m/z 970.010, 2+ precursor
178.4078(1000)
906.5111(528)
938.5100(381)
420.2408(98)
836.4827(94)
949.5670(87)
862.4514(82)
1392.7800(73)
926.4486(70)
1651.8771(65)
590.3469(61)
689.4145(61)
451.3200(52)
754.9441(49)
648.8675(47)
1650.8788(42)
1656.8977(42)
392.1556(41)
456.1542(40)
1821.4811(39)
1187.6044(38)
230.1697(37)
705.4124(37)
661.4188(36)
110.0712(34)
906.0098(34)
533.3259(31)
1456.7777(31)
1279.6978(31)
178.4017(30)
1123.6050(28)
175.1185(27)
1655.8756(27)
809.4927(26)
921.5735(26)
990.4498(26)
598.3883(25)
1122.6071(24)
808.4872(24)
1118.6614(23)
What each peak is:
- y1, 175.1185
- b1, 420.2408
- b2, 533.3259
- b3, 590.3469
- a4, 661.4188
- b4, 689.4145
- a5, 808.4872
- b5, 836.4827
- a6, 921.5735
- y9-CH4SO, 926.4486
- b6, 949.5670
- y9, 990.4498
Interpretation: [TMTpro]-DLGVFIPAPM[Oxidation]AQGM[Oxidation]R 0.90
Molecular formula: C79[13C]7H140N20[15N]2O24S2
Theoretical neutral mass: 1938.0028 Da
Order taken from the database: P7-M14

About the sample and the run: The sample analysed here came from Homo sapiens. The study tests whether degrading MDM2 (KTX-049, KT-253) activates p53 more potently than inhibiting it (DS-3032) in Merkel cell carcinoma. In this dataset, virus-positive MCC cell lines MKL-1 and WaGa were treated in triplicate with DMSO, KTX-049 or DS-3032 for 1 or 24 h. Their proteomes were profiled by TMT multiplexing, with each run being one fraction of a cell-line plex. Digestion: trypsin. Peptides were fragmented with HCD and the spectra were recorded on Orbitrap Fusion Lumos.